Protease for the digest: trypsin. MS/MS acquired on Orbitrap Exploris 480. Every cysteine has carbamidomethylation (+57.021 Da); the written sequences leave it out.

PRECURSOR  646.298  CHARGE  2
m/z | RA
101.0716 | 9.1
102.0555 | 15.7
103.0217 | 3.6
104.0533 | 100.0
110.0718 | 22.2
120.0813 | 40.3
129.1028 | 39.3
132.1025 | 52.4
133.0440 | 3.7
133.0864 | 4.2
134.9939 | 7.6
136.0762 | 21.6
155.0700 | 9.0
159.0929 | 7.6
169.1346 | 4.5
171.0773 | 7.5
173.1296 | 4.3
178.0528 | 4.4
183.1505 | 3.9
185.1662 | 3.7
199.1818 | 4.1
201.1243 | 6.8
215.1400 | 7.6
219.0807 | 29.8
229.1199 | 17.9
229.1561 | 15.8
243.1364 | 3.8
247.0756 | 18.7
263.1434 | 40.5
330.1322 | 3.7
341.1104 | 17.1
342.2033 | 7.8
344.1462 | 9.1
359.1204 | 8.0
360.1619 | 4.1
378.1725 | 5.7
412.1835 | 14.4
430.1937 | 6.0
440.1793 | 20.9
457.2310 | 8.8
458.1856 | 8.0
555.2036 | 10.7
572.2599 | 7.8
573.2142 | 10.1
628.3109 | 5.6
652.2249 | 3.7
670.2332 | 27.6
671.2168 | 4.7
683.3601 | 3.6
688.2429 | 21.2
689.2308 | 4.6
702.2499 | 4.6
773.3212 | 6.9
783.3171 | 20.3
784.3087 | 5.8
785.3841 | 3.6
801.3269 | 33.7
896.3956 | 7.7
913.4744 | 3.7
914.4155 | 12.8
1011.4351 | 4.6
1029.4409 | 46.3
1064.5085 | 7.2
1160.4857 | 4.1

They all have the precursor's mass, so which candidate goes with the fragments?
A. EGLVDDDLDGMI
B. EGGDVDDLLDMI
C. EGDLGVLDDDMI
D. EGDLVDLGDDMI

B

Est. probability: 0.99
Ion assignments: 102.0555 [a1]; 104.0533 [imm. M]; 132.1025 [y1]; 201.1243 [DL-CO internal]; 219.0807 [DM-CO internal]; 229.1199 [DL internal]; 247.0756 [DM internal]; 263.1434 [y2]; 330.1322 [DVD internal]; 341.1104 [b4-H2O]; 342.2033 [DLL internal]; 344.1462 [DDL internal]; 359.1204 [b4]; 360.1619 [y3-H2O]; 378.1725 [y3]; 430.1937 [a5]; 440.1793 [b5-H2O]; 457.2310 [DDLL internal]; 458.1856 [b5]; 555.2036 [b6-H2O]; 573.2142 [b6]; 670.2332 [b7-H2O]; 688.2429 [b7]; 783.3171 [b8-H2O]; 801.3269 [b8]; 896.3956 [b9-H2O]; 914.4155 [b9]; 1011.4351 [b10-H2O]; 1029.4409 [b10]; 1160.4857 [b11]